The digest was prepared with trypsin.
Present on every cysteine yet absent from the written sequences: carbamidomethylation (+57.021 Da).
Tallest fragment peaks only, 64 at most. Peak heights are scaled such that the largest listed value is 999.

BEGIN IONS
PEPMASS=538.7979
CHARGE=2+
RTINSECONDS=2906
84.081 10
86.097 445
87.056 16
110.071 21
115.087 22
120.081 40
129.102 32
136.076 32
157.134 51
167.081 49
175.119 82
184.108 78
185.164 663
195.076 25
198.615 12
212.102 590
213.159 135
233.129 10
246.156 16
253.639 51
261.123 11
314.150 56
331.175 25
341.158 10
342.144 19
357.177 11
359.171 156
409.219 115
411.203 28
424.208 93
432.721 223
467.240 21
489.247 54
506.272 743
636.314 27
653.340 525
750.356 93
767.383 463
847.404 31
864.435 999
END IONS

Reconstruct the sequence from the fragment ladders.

Precursor m/z 538.7979 at 2+ works out to 1075.581 Da neutral mass.

y ladder (C-terminus first), start = water + proton (19.018):
y1 175.119: +156.101 = R
y2 246.156: +71.037 = A
y3 409.219: +163.063 = Y
y4 506.272: +97.053 = P
y5 653.340: +147.068 = F
y6 767.383: +114.043 = N
y7 864.435: +97.052 = P
From the final y ion to the whole peptide (MH+): 212.15 = a gap (could be L/I + V, in either order)

Partial sequence: <212.15>PNFPYAR.

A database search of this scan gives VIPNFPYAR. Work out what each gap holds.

212.15 Da is VI, whose residues add up to 212.152.
The peptide's calculated mass is 1075.581 Da.

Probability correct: 0.99
Explained peaks: 86.097: imm. L/I, 87.056: imm. N, 120.081: imm. F, 136.076: imm. Y, 175.119: y1, 184.108: int(PN-CO), 185.164: a2, 212.102: int(PN), 213.159: b2, 233.129: int(PY-CO), 246.156: y2, 253.639: y4²⁺, 261.123: int(PY), 359.171: int(PNF), 409.219: y3, 424.208: y7-NH3²⁺, 432.721: y7²⁺, 489.247: y4-NH3, 506.272: y4, 636.314: y5-NH3, 653.340: y5, 750.356: y6-NH3, 767.383: y6, 847.404: y7-NH3, 864.435: y7